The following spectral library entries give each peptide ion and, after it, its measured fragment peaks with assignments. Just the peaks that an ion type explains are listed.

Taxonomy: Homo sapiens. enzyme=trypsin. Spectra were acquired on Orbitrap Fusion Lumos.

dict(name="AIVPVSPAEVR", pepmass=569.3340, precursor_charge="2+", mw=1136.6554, ms2=[
    (157.133, 0.305, "a2"),
    (169.095, 0.024, "internal PA"),
    (169.133, 0.227, "internal VP-CO"),
    (175.119, 0.081, "y1"),
    (185.128, 0.440, "b2"),
    (187.108, 0.028, "internal VS"),
    (197.128, 0.214, "internal VP"),
    (274.187, 0.068, "y2"),
    (284.160, 0.108, "internal PVS"),
    (284.197, 0.082, "b3"),
    (310.213, 0.097, "internal IVP"),
    (427.740, 0.296, "y8++"),
    (571.320, 0.157, "y5"),
    (658.351, 0.457, "y6"),
    (757.418, 0.130, "y7"),
    (854.472, 1.000, "y8"),
    (953.540, 0.079, "y9")
])
Conf.: 0.99

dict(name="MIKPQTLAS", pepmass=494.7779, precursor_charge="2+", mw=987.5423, ms2=[
    (101.071, 0.093, "immonium Q"),
    (104.052, 0.229, "immonium M"),
    (106.049, 0.310, "y1"),
    (159.076, 0.201, "y2-H2O"),
    (177.087, 0.422, "y2"),
    (217.137, 1.000, "a2"),
    (245.131, 0.188, "b2"),
    (309.157, 0.106, "internal PQT-H2O"),
    (327.167, 0.144, "internal PQT"),
    (341.191, 0.238, "b6-H2O++"),
    (350.196, 0.143, "b6++"),
    (397.728, 0.059, "b7-H2O++"),
    (440.249, 0.196, "internal PQTL"),
    (455.262, 0.100, "internal KPQT"),
    (598.329, 0.138, "b5"),
    (616.335, 0.103, "y6"),
    (681.377, 0.225, "b6-H2O"),
    (699.386, 0.490, "b6"),
    (726.410, 0.125, "y7-H2O"),
    (744.424, 0.445, "y7"),
    (794.452, 0.064, "b7-H2O"),
    (795.459, 0.065, "b7-H2O iso1"),
    (812.471, 0.215, "b7"),
    (857.496, 0.084, "y8")
])
Conf.: 0.99